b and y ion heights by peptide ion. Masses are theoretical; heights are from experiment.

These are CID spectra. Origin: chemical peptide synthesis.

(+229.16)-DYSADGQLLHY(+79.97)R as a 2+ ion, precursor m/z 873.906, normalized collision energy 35
345.197 : 14 b1
418.149 : 4 y2
508.260 : 6 b2
555.208 : 11 y3
595.292 : 3 b3
620.280 : 1 y10++
665.335 : 3 b10++
666.330 : 9 b4
668.292 : 7 y4
701.811 : 4 y11++
781.376 : 99 y5
786.850 : 5 b11++
838.378 : 6 b6
966.456 : 100 y7
1079.521 : 10 b8
1081.483 : 6 y8
1152.520 : 4 y9
1192.605 : 8 b9
1239.552 : 5 y10
1329.664 : 6 b10
1402.615 : 12 y11
1572.693 : 7 b11

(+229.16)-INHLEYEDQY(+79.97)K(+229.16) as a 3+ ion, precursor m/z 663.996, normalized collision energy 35
297.682 : 16 b3++
343.254 : 3 b1
354.224 : 20 b4++
374.186 : 8 y3++
376.276 : 35 y1
418.745 : 96 b5++
431.699 : 19 y4++
457.297 : 13 b2
496.220 : 4 y5++
500.277 : 57 b6++
564.798 : 100 b7++
577.752 : 22 y6++
594.356 : 43 b3
619.305 : 50 y2
622.311 : 77 b8++
642.273 : 11 y7++
686.341 : 34 b9++
698.815 : 6 y8++
707.440 : 24 b4
747.364 : 4 y3
767.345 : 3 y9++
807.856 : 30 b10++
836.483 : 40 b5
862.391 : 67 y4
991.434 : 7 y5
999.546 : 9 b6
1128.589 : 12 b7
1154.497 : 16 y6
1243.616 : 7 b8
1283.539 : 2 y7

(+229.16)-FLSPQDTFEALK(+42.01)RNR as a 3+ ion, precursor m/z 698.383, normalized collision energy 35
289.162 : 5 y2
364.730 : 1 y5++
377.239 : 18 b1
400.248 : 31 y6++
445.263 : 1 y3
464.770 : 3 y7++
490.323 : 21 b2
538.304 : 5 y8++
577.355 : 53 b3
588.828 : 100 y9++
615.369 : 2 y4
646.341 : 6 y10++
674.407 : 2 b4
728.453 : 2 y5
758.897 : 26 y12++
799.490 : 5 y6
802.466 : 44 b5
858.955 : 45 y14++
902.993 : 15 b13++
917.493 : 70 b6
928.532 : 2 y7
960.015 : 29 b14++
1018.541 : 11 b7
1165.609 : 3 b8
1176.648 : 5 y9
1294.652 : 6 b9
1365.689 : 2 b10
1478.773 : 1 b11

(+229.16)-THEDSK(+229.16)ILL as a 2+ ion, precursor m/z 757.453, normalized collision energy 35
331.218 : 7 b1
356.677 : 1 b4++
468.277 : 6 b2
578.822 : 34 b6++
592.348 : 6 y8++
597.319 : 12 b3
635.364 : 65 b7++
691.906 : 100 b8++
712.346 : 53 b4
715.528 : 9 y4
799.378 : 2 b5
802.560 : 47 y5
917.587 : 10 y6
1046.630 : 6 y7
1183.688 : 11 y8

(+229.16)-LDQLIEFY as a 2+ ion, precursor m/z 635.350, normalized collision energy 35
182.081 : 2 y1
329.150 : 28 y2
458.192 : 19 y3
571.276 : 5 y4
586.340 : 3 b3
684.360 : 3 y5
699.424 : 9 b4
812.508 : 50 b5
927.446 : 1 y7
941.551 : 100 b6
1088.619 : 12 b7

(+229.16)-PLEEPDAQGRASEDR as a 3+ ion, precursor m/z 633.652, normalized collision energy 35
290.146 : 24 y2
395.694 : 1 y7++
440.307 : 5 b2
495.242 : 100 y9++
506.221 : 3 y4
552.755 : 1 y10++
569.350 : 15 b3
577.258 : 6 y5
601.281 : 34 y11++
661.849 : 5 b10++
665.803 : 11 y12++
697.367 : 3 b11++
698.392 : 35 b4
730.324 : 5 y13++
740.883 : 2 b12++
786.866 : 4 y14++
790.380 : 2 y7
805.405 : 43 b13++
862.918 : 79 b14++
910.472 : 50 b6
981.509 : 2 b7
1109.568 : 1 b8

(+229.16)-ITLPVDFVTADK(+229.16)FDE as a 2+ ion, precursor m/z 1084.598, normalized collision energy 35
343.254 : 50 b1
444.302 : 63 b2
557.386 : 87 b3
654.439 : 6 b4
708.348 : 2 y10++
753.507 : 30 b5
767.414 : 99 y4
806.409 : 6 y12++
862.951 : 1 y13++
868.534 : 100 b6
880.024 : 28 b12++
882.441 : 22 y5
913.475 : 2 y14++
953.478 : 51 y6
1015.603 : 18 b7
1054.525 : 38 y7
1114.671 : 12 b8
1153.594 : 21 y8
1215.719 : 7 b9
1286.756 : 4 b10
1300.662 : 67 y9
1401.783 : 34 b11
1415.689 : 12 y10
1514.758 : 1 y11
1611.810 : 57 y12
1724.894 : 4 y13
1825.942 : 9 y14